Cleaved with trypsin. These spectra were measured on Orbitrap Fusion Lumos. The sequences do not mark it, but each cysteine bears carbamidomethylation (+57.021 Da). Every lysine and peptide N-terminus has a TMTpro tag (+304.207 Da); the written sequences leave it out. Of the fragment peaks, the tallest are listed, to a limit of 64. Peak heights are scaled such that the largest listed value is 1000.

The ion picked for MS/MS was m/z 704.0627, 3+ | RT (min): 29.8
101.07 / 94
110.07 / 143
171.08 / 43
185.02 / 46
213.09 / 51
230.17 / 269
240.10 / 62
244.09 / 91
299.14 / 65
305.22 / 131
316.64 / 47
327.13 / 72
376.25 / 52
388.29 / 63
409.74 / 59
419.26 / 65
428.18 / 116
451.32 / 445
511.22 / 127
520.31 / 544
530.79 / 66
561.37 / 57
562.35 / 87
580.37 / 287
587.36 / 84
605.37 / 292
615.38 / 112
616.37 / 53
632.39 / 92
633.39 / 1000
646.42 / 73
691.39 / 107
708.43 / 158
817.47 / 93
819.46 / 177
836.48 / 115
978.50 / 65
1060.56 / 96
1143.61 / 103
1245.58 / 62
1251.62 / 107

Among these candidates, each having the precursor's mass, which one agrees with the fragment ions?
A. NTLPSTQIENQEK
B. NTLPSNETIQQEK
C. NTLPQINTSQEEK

B
Matched b and y ions by option: 7 for A, 9 for B and 5 for C.

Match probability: 0.99
Labelled peaks:
101.07	immonium Q
244.09	int(NE)
305.22	cleaved tag
409.74	y4-H2O++
419.26	b1
428.18	int(PSNE)
451.32	y1
520.31	b2
562.35	y2-H2O
580.37	y2
615.38	b3-H2O
616.37	b3-NH3
633.39	b3
691.39	y3-NH3
708.43	y3
817.47	b5
819.46	y4-NH3
836.48	y4
1060.56	b7
1143.61	b8-H2O